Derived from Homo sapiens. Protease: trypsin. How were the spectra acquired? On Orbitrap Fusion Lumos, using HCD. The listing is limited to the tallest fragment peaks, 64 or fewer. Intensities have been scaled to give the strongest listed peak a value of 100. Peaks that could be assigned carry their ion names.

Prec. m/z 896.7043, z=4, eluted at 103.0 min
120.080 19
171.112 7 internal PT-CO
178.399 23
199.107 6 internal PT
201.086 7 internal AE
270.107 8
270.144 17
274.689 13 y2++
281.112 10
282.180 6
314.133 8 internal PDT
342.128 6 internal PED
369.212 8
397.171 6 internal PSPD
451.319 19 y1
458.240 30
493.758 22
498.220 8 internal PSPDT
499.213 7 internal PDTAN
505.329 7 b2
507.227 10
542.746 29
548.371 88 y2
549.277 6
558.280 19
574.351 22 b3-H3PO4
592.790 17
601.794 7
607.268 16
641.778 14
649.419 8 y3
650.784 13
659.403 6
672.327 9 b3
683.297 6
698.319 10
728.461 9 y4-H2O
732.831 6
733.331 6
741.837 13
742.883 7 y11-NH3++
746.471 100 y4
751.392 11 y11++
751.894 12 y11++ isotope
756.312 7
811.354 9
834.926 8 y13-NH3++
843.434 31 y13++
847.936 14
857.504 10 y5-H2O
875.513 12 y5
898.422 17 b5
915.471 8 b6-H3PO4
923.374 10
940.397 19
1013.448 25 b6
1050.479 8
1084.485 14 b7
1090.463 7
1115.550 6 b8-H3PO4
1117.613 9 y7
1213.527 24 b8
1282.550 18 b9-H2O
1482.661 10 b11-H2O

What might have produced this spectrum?
[TMTpro]-SLS[Phospho]PEDAESLSVLSVPSPDTANQEPTPK[TMTpro]
Chance of being right: 99%

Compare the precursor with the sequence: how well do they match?
The calculated m/z is 896.7033, so the error is +1.2 ppm.

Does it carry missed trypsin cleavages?
Zero missed sites.